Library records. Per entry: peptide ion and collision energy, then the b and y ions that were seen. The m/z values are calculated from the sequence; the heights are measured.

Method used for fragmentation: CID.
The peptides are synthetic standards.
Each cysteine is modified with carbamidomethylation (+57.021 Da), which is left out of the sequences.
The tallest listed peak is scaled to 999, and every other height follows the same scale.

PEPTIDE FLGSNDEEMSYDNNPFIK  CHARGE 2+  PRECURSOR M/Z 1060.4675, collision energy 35
407.27 86 y_3
504.32 451 y_4
519.26 102 b_5
618.36 135 y_5
634.28 138 b_6
679.31 55 y_11++
732.40 290 y_6
763.33 188 b_7
801.34 151 y_13++
847.43 567 y_7
858.36 126 y_14++
892.37 131 b_8
901.88 84 y_15++
930.39 547 y_16++
986.93 234 y_17++
1010.49 652 y_8
1023.41 391 b_9
1097.53 999 y_9
1110.44 133 b_10
1228.57 617 y_10
1273.50 92 b_11
1357.61 480 y_11
1388.53 188 b_12
1486.65 224 y_12
1502.57 57 b_13
1601.68 214 y_13
1616.62 156 b_14
1713.67 48 b_15
1715.72 134 y_14
1802.75 24 y_15
1859.78 83 y_16
1860.74 35 b_16
1972.86 6 y_17
1973.82 70 b_17

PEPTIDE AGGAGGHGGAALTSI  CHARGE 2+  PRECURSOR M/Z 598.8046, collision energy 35
186.09 3 b_3
219.13 243 y_2
257.12 26 b_4
283.13 9 b_8++
314.15 11 b_5
320.18 268 y_3
347.16 2 b_10++
371.17 56 b_6
413.72 1 y_9++
433.27 150 y_4
439.22 118 b_12++
442.24 14 y_10++
489.74 418 b_13++
504.30 66 y_5
508.23 52 b_7
533.26 730 b_14++
534.78 78 y_13++
563.29 51 y_14++
565.25 26 b_8
575.34 59 y_6
622.27 36 b_9
632.36 8 y_7
689.38 28 y_8
693.31 155 b_10
764.34 256 b_11
826.44 31 y_9
877.43 999 b_12
883.46 35 y_10
940.48 69 y_11
978.48 657 b_13
1011.52 4 y_12
1065.51 46 b_14
1068.54 5 y_13

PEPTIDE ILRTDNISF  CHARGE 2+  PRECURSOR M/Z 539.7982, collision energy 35
166.09 174 y_1
227.18 70 b_2
242.67 1 b_4++
253.12 557 y_2
300.18 2 b_5++
357.20 16 b_6++
366.20 27 y_3
383.28 85 b_3
413.74 114 b_7++
426.71 12 y_7++
480.25 12 y_4
483.26 4 y_8++
484.32 13 b_4
595.27 2 y_5
599.35 42 b_5
696.32 38 y_6
713.39 109 b_6
826.48 999 b_7
852.42 67 y_7
913.51 345 b_8
965.51 8 y_8